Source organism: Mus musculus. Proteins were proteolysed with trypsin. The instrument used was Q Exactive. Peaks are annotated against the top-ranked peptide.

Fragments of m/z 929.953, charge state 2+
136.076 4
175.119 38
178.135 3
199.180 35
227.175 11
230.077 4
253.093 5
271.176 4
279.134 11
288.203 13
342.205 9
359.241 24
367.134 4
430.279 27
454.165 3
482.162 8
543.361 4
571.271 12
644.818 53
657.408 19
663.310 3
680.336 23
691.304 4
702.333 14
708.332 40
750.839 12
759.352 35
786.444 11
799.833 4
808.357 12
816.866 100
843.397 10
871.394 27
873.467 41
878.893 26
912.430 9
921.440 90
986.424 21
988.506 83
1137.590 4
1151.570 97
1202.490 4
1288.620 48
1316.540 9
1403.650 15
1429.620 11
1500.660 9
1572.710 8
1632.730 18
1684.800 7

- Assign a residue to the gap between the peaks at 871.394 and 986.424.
  The two peaks differ by 115.030; this matches aspartate (D), residue mass 115.027.

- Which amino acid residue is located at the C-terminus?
  The residue is arginine (R).

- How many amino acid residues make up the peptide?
  Residue count: 16.

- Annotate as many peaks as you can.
  y1+ 175.119
y2+ 288.203
y3+ 359.241
y4+ 430.279
y5+ 543.361
y6+ 657.408
y7+ 786.444
y8+ 873.467
y9+ 988.506
y10+ 1151.570
y11+ 1288.620
y11++ 644.818
y12+ 1403.650
y12++ 702.333
y13++ 759.352
y14+ 1632.730
y14++ 816.866
b2+ 227.175
b3+ 342.205
b5+ 571.271
b6+ 708.332
b7+ 871.394
b8+ 986.424
b10+ 1202.490
b11+ 1316.540
b12+ 1429.620
b13+ 1500.660
b13++ 750.839
b15+ 1684.800
y2-NH3+ 271.176
y14-NH3++ 808.357
b6-NH3+ 691.304
a2+ 199.180
a6+ 680.336
a7+ 843.397
p-NH3++ 921.440
DN internal 230.077
DH internal 253.093
NDH internal 367.134
DNDH internal 482.162
imm Y 136.076

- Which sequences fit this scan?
  LIDNDHYDSENIAAIR, 99%